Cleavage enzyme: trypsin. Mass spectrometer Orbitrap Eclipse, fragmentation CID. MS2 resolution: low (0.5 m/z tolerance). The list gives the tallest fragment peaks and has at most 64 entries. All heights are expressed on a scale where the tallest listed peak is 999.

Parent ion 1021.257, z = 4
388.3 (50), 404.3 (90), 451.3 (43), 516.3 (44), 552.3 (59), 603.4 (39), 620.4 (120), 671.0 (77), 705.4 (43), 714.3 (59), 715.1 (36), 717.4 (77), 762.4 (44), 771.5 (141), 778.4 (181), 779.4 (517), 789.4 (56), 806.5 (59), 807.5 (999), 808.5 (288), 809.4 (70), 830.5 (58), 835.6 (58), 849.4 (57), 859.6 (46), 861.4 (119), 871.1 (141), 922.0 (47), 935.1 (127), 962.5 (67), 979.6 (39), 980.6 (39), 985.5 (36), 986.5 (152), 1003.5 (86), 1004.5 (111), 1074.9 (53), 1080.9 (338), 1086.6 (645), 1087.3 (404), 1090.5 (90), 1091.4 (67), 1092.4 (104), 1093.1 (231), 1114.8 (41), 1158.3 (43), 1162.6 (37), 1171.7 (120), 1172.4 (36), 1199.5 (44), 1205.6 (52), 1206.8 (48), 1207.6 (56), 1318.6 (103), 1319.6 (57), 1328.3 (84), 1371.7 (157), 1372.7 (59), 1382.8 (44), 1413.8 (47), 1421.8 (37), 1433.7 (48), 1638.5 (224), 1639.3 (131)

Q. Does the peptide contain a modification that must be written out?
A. Yes, list a TMTpro tag on the N-terminus, carbamidomethylation on C13, a TMTpro tag on K27 and a TMTpro tag on K32.

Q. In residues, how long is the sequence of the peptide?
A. Its length is 32 residues.

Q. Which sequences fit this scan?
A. (tmtpro)-GTGSGGQLQDLDC(cam)SSSDDEGAAQNSTK(tmtpro)PSATK(tmtpro)
Match probability: 99%
Next best: none found

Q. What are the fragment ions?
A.
- 404.3: y5(2+)
- 451.3: y1
- 552.3: y2
- 620.4: y6(2+)
- 671.0: y7(2+)
- 771.5: y9(2+)
- 789.4: y5-18
- 807.5: y5
- 808.5: y5+i
- 830.5: y19(3+)
- 835.6: y10(2+)
- 849.4: b7
- 871.1: y11(2+)
- 935.1: y13(2+)
- 962.5: b8
- 985.5: b17(2+)
- 1090.5: b9
- 1091.4: b9+i
- 1114.8: y16(2+)
- 1158.3: y17(2+)
- 1162.6: b21-18(2+)
- 1171.7: b21(2+)
- 1205.6: b10
- 1318.6: b11
- 1319.6: b11+i
- 1328.3: b24(2+)
- 1371.7: b25(2+)
- 1382.8: y21(2+)
- 1433.7: b12
- 1638.5: b27(2+)

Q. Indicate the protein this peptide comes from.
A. Signal recognition particle receptor subunit alpha (SRPRA, P08240), residues 283 to 314.

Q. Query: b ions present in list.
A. b7, b8, b9, b10, b11, b12, b17, b21, b24, b25 and b27.

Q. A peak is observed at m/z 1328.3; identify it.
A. m/z 1328.3 is due to b24(2+), that is, the first 24 residues (GTGSGGQLQDLDCSSSDDEGAAQN), charge 2+.